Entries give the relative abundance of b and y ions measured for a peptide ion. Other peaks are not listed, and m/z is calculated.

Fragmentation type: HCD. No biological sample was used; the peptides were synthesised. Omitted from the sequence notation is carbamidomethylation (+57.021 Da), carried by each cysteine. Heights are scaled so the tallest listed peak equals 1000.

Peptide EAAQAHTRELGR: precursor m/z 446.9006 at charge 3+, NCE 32
<peaks>
175.12 -> 90 = y1
201.09 -> 70 = b2
232.14 -> 30 = y2
315.69 -> 40 = y5++
345.22 -> 80 = y3
366.21 -> 200 = y6++
434.74 -> 390 = y7++
470.26 -> 1000 = y8++
474.27 -> 50 = y4
534.29 -> 560 = y9++
569.81 -> 850 = y10++
605.33 -> 240 = y11++
</peaks>

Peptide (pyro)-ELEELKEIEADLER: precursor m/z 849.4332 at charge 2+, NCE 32
<peaks>
175.12 -> 200 = y1
225.12 -> 150 = b2
304.16 -> 40 = y2
354.17 -> 520 = b3
417.25 -> 400 = y3
483.21 -> 600 = b4
532.27 -> 90 = y4
548.28 -> 10 = b9++
551.79 -> 260 = y9++
596.29 -> 110 = b5
603.31 -> 270 = y5
608.33 -> 200 = y10++
672.85 -> 80 = y11++
724.39 -> 20 = b6
732.35 -> 450 = y6
737.38 -> 50 = y12++
845.44 -> 620 = y7
853.43 -> 270 = b7
966.51 -> 70 = b8
974.48 -> 1000 = y8
1095.56 -> 30 = b9
1102.57 -> 550 = y9
1215.66 -> 140 = y10
1281.62 -> 70 = b11
1344.70 -> 40 = y11
</peaks>

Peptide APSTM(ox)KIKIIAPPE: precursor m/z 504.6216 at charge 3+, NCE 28
<peaks>
148.06 -> 10 = y1
169.10 -> 80 = b2
245.11 -> 530 = y2
256.13 -> 20 = b3
342.17 -> 380 = y3
413.20 -> 20 = y4
437.25 -> 20 = b8++
493.79 -> 40 = b9++
550.33 -> 220 = b10++
578.34 -> 50 = y10++
585.85 -> 1000 = b11++
634.38 -> 260 = b12++
672.38 -> 30 = y12++
720.91 -> 20 = y13++
1099.65 -> 20 = b10
</peaks>

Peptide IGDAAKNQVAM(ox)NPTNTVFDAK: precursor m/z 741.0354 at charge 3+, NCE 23
<peaks>
147.11 -> 59 = y1
171.11 -> 118 = b2
218.15 -> 235 = y2
286.14 -> 206 = b3
333.18 -> 147 = y3
357.18 -> 118 = b4
399.71 -> 206 = b8++
428.21 -> 206 = b5
449.24 -> 235 = b9++
480.25 -> 265 = y4
484.76 -> 294 = b10++
496.76 -> 765 = y9++
553.78 -> 265 = y10++
556.31 -> 59 = b6
558.28 -> 559 = b11++
579.31 -> 88 = y5
615.30 -> 676 = b12++
627.30 -> 382 = y11++
662.81 -> 323 = y12++
663.83 -> 88 = b13++
680.36 -> 118 = y6
712.35 -> 118 = y13++
714.35 -> 177 = b14++
771.37 -> 29 = b15++
794.40 -> 206 = y7
798.41 -> 265 = b8
821.90 -> 59 = b16++
833.40 -> 29 = y15++
871.43 -> 59 = b17++
895.45 -> 147 = y8
897.48 -> 500 = b9
932.96 -> 206 = y17++
968.52 -> 353 = b10
992.50 -> 1000 = y9
1002.48 -> 59 = b19++
1026.00 -> 118 = y19++
1054.51 -> 177 = y20++
1106.55 -> 412 = y10
1115.55 -> 118 = b11
1229.59 -> 177 = b12
1253.58 -> 147 = y11
1324.62 -> 118 = y12
</peaks>

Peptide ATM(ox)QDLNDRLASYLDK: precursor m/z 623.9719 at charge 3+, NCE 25
<peaks>
147.11 -> 56 = y1
173.09 -> 247 = b2
262.14 -> 45 = y2
320.13 -> 67 = b3
375.22 -> 11 = y3
448.19 -> 22 = b4
483.27 -> 34 = y8++
531.24 -> 11 = b9++
538.29 -> 11 = y4
540.79 -> 45 = y9++
563.21 -> 45 = b5
587.78 -> 22 = b10++
597.81 -> 135 = y10++
625.32 -> 45 = y5
654.35 -> 270 = y11++
696.36 -> 34 = y6
711.86 -> 472 = y12++
775.89 -> 988 = y13++
809.44 -> 22 = y7
849.41 -> 1000 = y14++
899.94 -> 34 = y15++
</peaks>

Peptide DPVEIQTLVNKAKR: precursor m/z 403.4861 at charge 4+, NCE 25
<peaks>
175.12 -> 80 = y1
213.09 -> 80 = b2
251.68 -> 20 = y4++
276.85 -> 30 = y7+++
303.21 -> 10 = y2
308.70 -> 130 = y5++
310.53 -> 50 = y8+++
312.16 -> 110 = b3
353.22 -> 20 = y9+++
358.23 -> 590 = y6++
374.25 -> 50 = y3
390.92 -> 40 = y10+++
414.77 -> 440 = y7++
441.20 -> 490 = b4
465.30 -> 1000 = y8++
466.95 -> 30 = y12+++
502.35 -> 40 = y4
529.33 -> 90 = y9++
554.28 -> 300 = b5
585.87 -> 80 = y10++
616.39 -> 130 = y5
650.39 -> 40 = y11++
682.34 -> 50 = b6
715.46 -> 80 = y6
783.39 -> 40 = b7
</peaks>

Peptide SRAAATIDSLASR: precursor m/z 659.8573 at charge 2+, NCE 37
<peaks>
175.12 -> 330 = y1
244.14 -> 180 = b2
262.15 -> 50 = y2
315.18 -> 50 = b3
333.19 -> 60 = y3
336.20 -> 10 = b7++
386.21 -> 40 = b4
393.71 -> 60 = b8++
437.22 -> 60 = b9++
446.27 -> 40 = y4
457.25 -> 50 = b5
533.30 -> 1000 = y5
558.30 -> 100 = b6
616.34 -> 40 = y12++
648.33 -> 180 = y6
671.38 -> 70 = b7
761.42 -> 140 = y7
786.41 -> 730 = b8
862.46 -> 270 = y8
873.44 -> 240 = b9
933.50 -> 250 = y9
986.53 -> 110 = b10
1004.54 -> 230 = y10
1057.56 -> 130 = b11
1075.57 -> 380 = y11
1144.60 -> 70 = b12
</peaks>

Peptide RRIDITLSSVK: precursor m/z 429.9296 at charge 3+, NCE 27
<peaks>
147.11 -> 730 = y1
157.11 -> 20 = b2++
246.18 -> 60 = y2
271.16 -> 680 = b4++
327.71 -> 30 = b5++
333.21 -> 30 = y3
374.23 -> 50 = y7++
378.23 -> 70 = b6++
420.25 -> 70 = y4
434.77 -> 80 = b7++
478.29 -> 220 = b8++
488.29 -> 30 = y9++
521.80 -> 1000 = b9++
533.33 -> 50 = y5
541.32 -> 30 = b4
571.34 -> 340 = b10++
634.38 -> 40 = y6
747.46 -> 100 = y7
1042.60 -> 10 = b9
</peaks>

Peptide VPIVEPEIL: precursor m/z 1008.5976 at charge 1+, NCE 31
<peaks>
197.13 -> 340 = b2
245.19 -> 140 = y2
310.21 -> 830 = b3
409.28 -> 450 = b4
471.28 -> 830 = y4
538.32 -> 1000 = b5
600.32 -> 110 = y5
635.38 -> 60 = b6
764.42 -> 180 = b7
877.50 -> 90 = b8
909.53 -> 40 = y8
</peaks>